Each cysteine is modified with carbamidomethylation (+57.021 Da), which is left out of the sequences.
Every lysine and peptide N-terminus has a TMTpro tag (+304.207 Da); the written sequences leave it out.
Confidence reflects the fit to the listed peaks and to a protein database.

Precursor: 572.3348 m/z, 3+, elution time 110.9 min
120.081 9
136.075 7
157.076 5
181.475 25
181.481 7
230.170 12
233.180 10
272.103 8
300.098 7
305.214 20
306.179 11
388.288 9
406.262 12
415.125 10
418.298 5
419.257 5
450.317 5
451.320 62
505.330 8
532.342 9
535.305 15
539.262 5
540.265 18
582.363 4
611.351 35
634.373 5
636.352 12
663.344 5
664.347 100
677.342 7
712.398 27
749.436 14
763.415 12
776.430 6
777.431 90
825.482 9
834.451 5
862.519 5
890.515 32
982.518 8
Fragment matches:
m/z 305.214: tag ion
m/z 306.179: y2++
m/z 406.262: b1
m/z 451.320: y1
m/z 535.305: b2
m/z 611.351: y2
m/z 636.352: a3
m/z 664.347: b3
m/z 712.398: y3
m/z 749.436: a4
m/z 777.431: b4
m/z 825.482: y4
m/z 862.519: a5
m/z 890.515: b5
Rank 1: TEELLLTCK (confident, 99%)
PTMs: only the fixed ones
Calculated monoisotopic mass: 1713.9832 Da
Precursor mass error: -0.4 ppm
Share of listed intensity explained: 67%
Bonds covered: 8 of 8
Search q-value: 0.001
From protein: Pseudouridylate synthase RPUSD4, mitochondrial (Rpusd4, Q9CWX4)
Location: 336-344
Organism: Mus musculus
Observed mass: 1713.983 Da

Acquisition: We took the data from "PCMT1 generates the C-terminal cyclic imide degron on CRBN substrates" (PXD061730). Species in the dataset: Homo sapiens and Mus musculus. Sample details: run type: fraction series; material: hippocampus; tmt channels: wild type and Crbn knockout mice (4 each); fraction: 7. Digestion of the proteins employed trypsin. The instrument in this experiment was Orbitrap Eclipse; ions were fragmented by HCD.